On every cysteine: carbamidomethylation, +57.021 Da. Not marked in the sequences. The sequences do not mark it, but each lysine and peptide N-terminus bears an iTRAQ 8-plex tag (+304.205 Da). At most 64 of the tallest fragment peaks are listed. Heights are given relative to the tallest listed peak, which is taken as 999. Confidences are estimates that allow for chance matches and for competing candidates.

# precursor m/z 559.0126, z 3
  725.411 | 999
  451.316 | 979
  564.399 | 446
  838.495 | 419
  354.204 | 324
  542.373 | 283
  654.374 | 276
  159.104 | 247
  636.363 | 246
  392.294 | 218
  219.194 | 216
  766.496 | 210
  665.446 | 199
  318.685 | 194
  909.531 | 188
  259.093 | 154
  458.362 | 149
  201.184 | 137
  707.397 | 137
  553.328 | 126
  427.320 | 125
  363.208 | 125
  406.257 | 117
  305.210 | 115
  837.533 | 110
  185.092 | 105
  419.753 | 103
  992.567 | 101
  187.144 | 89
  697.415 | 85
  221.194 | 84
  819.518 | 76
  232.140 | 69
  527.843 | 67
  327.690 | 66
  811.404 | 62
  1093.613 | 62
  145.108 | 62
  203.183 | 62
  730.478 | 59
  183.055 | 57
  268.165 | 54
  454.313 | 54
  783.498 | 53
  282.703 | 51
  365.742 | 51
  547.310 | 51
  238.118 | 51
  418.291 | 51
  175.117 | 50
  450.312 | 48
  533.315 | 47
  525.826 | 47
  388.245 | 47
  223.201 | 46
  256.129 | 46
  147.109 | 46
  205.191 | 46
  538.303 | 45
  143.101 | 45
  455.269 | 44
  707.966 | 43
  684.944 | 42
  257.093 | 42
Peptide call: TFTALATTIK - confident, 99%
Chemical formula: C63[13C]14H131N17[15N]2O21
Intensity explained: 55%
Backbone bonds with an ion: 9 of 9
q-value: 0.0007
Organism: Phaeodactylum tricornutum
Neutral mass: 1674.016 Da
Order not fixed by the main ion series: none
What each peak is:
  725.411 | 999 b4
  451.316 | 979 y1
  564.399 | 446 y2
  838.495 | 419 b5
  354.204 | 324 n/a
  542.373 | 283 n/a
  654.374 | 276 b3
  159.104 | 247 n/a
  636.363 | 246 b3-H2O
  392.294 | 218 n/a
  219.194 | 216 n/a
  766.496 | 210 y4
  665.446 | 199 y3
  318.685 | 194 n/a
  909.531 | 188 b6
  259.093 | 154 n/a
  458.362 | 149 n/a
  201.184 | 137 n/a
  707.397 | 137 b4-H2O
  553.328 | 126 b2
  427.320 | 125 n/a
  363.208 | 125 n/a
  406.257 | 117 b1
  305.210 | 115 intact tag
  837.533 | 110 y5
  185.092 | 105 n/a
  419.753 | 103 n/a
  992.567 | 101 b7-H2O
  187.144 | 89 n/a
  697.415 | 85 a4
  221.194 | 84 n/a
  819.518 | 76 y5-H2O
  232.140 | 69 n/a
  527.843 | 67 n/a
  327.690 | 66 n/a
  811.404 | 62 n/a
  1093.613 | 62 b8-H2O
  145.108 | 62 n/a
  203.183 | 62 n/a
  730.478 | 59 n/a
  183.055 | 57 n/a
  268.165 | 54 n/a
  454.313 | 54 n/a
  783.498 | 53 n/a
  282.703 | 51 y2^2
  365.742 | 51 n/a
  547.310 | 51 n/a
  238.118 | 51 n/a
  418.291 | 51 n/a
  175.117 | 50 n/a
  450.312 | 48 n/a
  533.315 | 47 n/a
  525.826 | 47 n/a
  388.245 | 47 n/a
  223.201 | 46 n/a
  256.129 | 46 n/a
  147.109 | 46 n/a
  205.191 | 46 n/a
  538.303 | 45 n/a
  143.101 | 45 n/a
  455.269 | 44 n/a
  707.966 | 43 n/a
  684.944 | 42 n/a
  257.093 | 42 n/a

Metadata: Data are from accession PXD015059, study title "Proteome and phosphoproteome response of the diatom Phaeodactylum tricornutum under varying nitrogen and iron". Biological source: Phaeodactylum tricornutum. Experimental condition: material: cells. The digesting enzyme was trypsin. Spectra from LTQ Orbitrap Velos.